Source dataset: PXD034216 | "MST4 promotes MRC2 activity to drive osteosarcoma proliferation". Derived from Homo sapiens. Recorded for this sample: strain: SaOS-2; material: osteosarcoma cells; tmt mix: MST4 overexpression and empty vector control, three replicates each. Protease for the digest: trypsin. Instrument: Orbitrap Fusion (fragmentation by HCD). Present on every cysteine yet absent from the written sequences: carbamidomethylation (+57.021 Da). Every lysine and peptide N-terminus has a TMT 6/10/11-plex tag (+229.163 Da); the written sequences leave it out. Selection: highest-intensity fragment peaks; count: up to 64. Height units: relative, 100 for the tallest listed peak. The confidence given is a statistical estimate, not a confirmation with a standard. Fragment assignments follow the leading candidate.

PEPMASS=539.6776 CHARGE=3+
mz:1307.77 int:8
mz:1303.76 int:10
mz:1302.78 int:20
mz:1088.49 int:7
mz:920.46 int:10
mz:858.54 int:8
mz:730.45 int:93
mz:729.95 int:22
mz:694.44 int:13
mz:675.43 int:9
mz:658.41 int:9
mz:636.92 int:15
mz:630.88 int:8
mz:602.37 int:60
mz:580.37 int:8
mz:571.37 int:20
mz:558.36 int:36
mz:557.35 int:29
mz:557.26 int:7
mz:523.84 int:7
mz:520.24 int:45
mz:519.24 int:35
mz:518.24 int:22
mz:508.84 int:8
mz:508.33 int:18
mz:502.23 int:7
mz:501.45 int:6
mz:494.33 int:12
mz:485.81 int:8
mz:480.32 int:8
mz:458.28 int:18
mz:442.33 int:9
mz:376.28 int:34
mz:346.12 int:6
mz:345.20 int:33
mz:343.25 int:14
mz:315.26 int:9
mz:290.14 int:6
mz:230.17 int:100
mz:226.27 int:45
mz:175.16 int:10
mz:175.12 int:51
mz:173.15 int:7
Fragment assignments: y1 +K = 376.28, y3 +PE = 602.37, y4(2+) +K = 480.32, y5(2+) +S = 523.84, y6(2+) +L = 580.37, y7(2+) +L = 636.92, b1 +D = 345.20, b2 +L = 458.28, b3 +L = 571.37, b4 +S = 658.41, b5(2+) +K = 508.33, intact tag = 230.17
Candidates:
#1 DLLSKPEK | very high, 99%
Mods: only the fixed ones | Monoisotopic mass: 1616.0117 Da | Error: -0.5 ppm | Explained intensity: 36% | Bonds covered: 6 of 7 | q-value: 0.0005 | From protein: RecQ-like DNA helicase BLM (BLM, P54132) | Location: 340-347 | Stretches of unproven order: P6-E7